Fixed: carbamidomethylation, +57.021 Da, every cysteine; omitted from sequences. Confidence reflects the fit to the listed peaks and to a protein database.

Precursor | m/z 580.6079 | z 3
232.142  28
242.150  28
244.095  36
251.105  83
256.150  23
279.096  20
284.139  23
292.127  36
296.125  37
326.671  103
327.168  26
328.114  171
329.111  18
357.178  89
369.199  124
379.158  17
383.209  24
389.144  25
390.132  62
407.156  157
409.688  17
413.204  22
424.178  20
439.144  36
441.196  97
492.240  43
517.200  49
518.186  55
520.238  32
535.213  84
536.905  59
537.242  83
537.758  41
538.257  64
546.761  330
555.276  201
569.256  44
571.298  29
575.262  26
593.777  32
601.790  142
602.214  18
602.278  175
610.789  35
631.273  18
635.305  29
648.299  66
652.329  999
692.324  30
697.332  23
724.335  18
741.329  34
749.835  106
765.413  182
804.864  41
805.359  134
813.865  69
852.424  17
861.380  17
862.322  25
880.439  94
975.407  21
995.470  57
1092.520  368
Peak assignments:
232.142 y2
369.199 y3
555.276 y4
652.329 y5
326.671 y5^2+
765.413 y6
383.209 y6^2+
880.439 y7
995.470 y8
1092.520 y9
546.761 y9^2+
610.789 y10^2+
692.324 y11^2+
749.835 y12^2+
813.865 y13^2+
242.150 b2
357.178 b3
520.238 b4
648.299 b5
975.407 b8
538.257 y4-NH3
635.305 y5-NH3
537.758 y9-H2O^2+
601.790 y10-H2O^2+
602.278 y10-NH3^2+
741.329 y12-NH3^2+
804.864 y13-H2O^2+
805.359 y13-NH3^2+
631.273 b5-NH3
492.240 a4
279.096 internal-DY
284.139 internal-PW
292.127 internal-YQ
328.114 internal-PDD
407.156 internal-QDY
441.196 internal-PDDL
535.213 internal-QDYQ
Candidate: IQDYQPDDLPWHGR
ID confidence: 0.99
PTMs: none; Formula: C78H110N22O24; Precursor neutral mass: 1738.802 Da; Stretches of unproven order: G13-R14

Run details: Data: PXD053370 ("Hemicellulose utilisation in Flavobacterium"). The sample was taken from Flavobacterium sp. F52. Conditions of this sample: strain: DSM2064 (UW101); material: whole cells; medium: minimal A medium with xyloglucan. Protease used: trypsin. Mass spectrometer: Orbitrap Fusion.